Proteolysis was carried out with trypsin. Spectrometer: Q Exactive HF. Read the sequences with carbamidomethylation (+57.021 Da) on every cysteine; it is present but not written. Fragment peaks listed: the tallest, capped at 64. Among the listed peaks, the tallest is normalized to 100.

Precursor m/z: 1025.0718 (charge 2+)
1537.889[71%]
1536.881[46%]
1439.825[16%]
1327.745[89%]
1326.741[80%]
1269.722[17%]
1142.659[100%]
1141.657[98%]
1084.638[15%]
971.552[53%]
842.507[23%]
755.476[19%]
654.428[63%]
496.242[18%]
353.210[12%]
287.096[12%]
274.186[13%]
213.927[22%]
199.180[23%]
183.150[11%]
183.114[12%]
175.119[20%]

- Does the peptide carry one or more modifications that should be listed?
  No, nothing to report.

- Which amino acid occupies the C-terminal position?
  R, that is, arginine.

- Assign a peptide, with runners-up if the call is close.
  ILGDNPLGQGLESTPLGIVR (very strong, 99%)

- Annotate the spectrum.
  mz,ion
175.119,y_1
274.186,y_2
654.428,y_6
755.476,y_7
842.507,y_8
971.552,y_9
1084.638,y_10
1141.657,y_11
1269.722,y_12
1326.741,y_13
1439.825,y_14
1536.881,y_15
496.242,b_5-NH3
199.180,a_2
1142.659,y_11 isotope
1327.745,y_13 isotope
1537.889,y_15 isotope

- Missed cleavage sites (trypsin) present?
  It has none.